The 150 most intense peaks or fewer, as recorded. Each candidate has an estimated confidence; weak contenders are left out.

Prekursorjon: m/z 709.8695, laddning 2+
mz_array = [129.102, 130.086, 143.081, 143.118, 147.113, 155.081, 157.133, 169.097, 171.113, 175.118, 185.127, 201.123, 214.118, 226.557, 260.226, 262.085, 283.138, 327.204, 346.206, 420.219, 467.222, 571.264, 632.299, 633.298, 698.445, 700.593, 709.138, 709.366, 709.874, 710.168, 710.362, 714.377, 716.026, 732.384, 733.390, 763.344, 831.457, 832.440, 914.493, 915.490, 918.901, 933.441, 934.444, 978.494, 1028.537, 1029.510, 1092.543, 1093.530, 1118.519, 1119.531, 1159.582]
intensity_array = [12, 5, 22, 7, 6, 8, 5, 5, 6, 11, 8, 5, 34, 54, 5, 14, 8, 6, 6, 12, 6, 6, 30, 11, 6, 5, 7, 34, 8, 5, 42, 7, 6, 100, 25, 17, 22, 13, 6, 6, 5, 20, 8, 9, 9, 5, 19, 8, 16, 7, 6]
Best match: AAALNM[+15.9949]VPTSTGAAK
Probability: 99%
PTMs: oxidation on M6 | Monoisotopic mass: 1417.7235 Da | Cleavages seen: 8 of 14 | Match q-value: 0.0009 | Precursor neutral mass: 1417.724 Da | Order not fixed by the main ion series: P8-T11, G12-A14
Peak assignments: y1-H2O+ 129.10; y1-NH3+ 130.09; b2+ 143.08; y1+ 147.11; internal AL-CO 157.13; internal AL 185.13; y2-NH3+ 201.12; b3+ 214.12; internal NM[+15.9949] 262.09; b4+ 327.20; y4+ 346.21; b6-NH3+ 571.26; y8-H2O+ 714.38; y8+ 732.38; y8+ M+1 733.39; y9+ 831.46; y10-CH4SO+ 914.49; y10-CH4SO+ M+1 915.49; y10+ 978.49; y11-CH4SO+ 1028.54; y11+ 1092.54

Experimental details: Sample details: material: tomb wall material. Digest: trypsin. The instrument in this experiment was Orbitrap Exploris 480; ions were fragmented by HCD.